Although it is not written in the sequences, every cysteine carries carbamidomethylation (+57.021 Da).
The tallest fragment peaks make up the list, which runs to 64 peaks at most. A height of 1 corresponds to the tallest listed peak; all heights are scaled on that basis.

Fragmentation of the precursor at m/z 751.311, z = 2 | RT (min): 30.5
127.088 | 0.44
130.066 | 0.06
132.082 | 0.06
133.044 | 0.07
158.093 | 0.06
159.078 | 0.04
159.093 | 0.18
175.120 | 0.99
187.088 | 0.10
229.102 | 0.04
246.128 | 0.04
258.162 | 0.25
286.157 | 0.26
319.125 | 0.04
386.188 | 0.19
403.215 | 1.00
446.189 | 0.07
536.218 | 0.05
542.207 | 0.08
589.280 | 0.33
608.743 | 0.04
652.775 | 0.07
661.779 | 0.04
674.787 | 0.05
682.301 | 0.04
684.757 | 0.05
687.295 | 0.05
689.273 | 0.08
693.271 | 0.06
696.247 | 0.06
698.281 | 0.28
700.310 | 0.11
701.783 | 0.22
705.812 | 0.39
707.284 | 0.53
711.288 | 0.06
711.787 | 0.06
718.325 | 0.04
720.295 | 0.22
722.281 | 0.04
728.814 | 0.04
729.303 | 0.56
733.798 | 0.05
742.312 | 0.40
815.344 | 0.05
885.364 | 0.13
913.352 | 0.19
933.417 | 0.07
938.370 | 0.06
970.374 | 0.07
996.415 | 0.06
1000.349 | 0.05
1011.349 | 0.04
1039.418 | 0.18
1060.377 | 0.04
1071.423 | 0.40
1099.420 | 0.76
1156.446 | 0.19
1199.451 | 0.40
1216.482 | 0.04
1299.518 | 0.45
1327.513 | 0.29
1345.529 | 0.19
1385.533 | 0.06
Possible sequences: none found

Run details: Digested with trypsin. These are HCD spectra acquired on Orbitrap Exploris 480.